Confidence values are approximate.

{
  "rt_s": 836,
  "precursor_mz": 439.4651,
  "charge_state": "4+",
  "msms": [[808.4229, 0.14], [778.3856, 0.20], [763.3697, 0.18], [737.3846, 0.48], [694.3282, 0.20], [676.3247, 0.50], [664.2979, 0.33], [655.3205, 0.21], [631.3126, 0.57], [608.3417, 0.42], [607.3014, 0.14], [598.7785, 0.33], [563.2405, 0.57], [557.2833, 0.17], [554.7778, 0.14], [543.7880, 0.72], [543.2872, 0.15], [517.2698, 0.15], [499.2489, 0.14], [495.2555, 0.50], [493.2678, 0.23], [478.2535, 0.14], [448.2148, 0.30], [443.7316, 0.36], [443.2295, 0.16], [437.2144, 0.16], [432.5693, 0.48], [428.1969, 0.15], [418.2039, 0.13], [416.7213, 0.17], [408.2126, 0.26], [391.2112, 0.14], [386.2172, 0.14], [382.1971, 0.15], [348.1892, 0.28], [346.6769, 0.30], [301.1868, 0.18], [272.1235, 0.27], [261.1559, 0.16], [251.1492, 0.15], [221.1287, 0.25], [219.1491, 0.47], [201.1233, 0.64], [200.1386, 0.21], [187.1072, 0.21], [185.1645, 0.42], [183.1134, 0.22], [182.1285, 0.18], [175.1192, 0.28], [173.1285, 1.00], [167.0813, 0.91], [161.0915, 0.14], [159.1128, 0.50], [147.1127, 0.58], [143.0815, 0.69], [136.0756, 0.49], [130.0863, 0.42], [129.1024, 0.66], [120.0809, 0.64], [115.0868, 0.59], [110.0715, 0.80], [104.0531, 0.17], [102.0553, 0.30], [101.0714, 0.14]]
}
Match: QMSVIHVEHSETTEK [very strong, 99%]
Modified residues: none
Elemental formula: C73H119N21O27S
Theoretical neutral mass: 1753.8305 Da
Mass error: +0.5 ppm
Intensity explained: 24%
Precursor neutral mass: 1753.831 Da
Peak labels:
ion	m/z
a1	101.0714
imm. E	102.0553
imm. M	104.0531
imm. H	110.0715
y1-18	129.1024
y1-17	130.0863
y1	147.1127
b4-18	428.1969
y11^3	437.2144
y4	478.2535
y13^3	499.2489
y10^2	598.7785
y5	607.3014
y11^2	655.3205
y6-18	676.3247
y6	694.3282
b7-17	778.3856
Probably mixed in: AAEIFSNK (2+, m/z 440.23): b2 143.0815, y2 261.1559, b3 272.1235, y3 348.1892, y4 495.2555, y5 608.3417, y6 737.3846, y7 808.4229

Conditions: Source organism: Arabidopsis thaliana. Conditions of this sample: material: anthers; time: flower stage 12-15; genotype: QQS overexpression (35S:QQS-GFP); extract: anti-GFP immunoprecipitation. The digestion used trypsin. Fragmentation by HCD; spectra measured on LTQ.